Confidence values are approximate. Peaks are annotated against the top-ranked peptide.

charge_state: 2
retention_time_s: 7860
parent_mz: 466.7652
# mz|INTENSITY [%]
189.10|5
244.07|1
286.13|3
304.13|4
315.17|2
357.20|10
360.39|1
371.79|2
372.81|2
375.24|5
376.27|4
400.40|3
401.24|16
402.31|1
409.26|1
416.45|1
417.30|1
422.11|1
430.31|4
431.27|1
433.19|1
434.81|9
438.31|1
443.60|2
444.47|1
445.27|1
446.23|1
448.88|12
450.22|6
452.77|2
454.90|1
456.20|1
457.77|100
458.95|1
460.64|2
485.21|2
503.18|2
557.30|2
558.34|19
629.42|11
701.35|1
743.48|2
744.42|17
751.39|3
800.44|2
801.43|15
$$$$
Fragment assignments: 189.10 is y2 +GL; 304.13 is y3 +D; 375.24 is y4 +A; 430.31 is b2 +(tmt)-SI; 558.34 is b3 +Q; 629.42 is b4 +A; 744.42 is b5 +D; 801.43 is b6 +G; 286.13 is y3-H2O; 357.20 is y4-H2O; 485.21 is y5-H2O; 457.77 is parent-H2O^2; 431.27 is b2 M+1
Suggested sequence: (tmt)-SIQADGL
Est. probability: 0.99
Other possibilities: none
Mods: a TMT 6/10/11-plex tag on the N-terminus; Molecular formula: C37[13C]4H70N9[15N]O14; Monoisotopic mass: 931.5178 Da; Precursor mass error: -2.0 ppm; Precursor neutral mass: 931.516 Da; Order taken from the database: S1-I2

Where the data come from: Species sampled: Rattus norvegicus. The enzyme used for digestion was trypsin. MS instrument: Orbitrap Fusion Lumos | fragmentation: CID. MS2 resolution: low (0.5 m/z tolerance).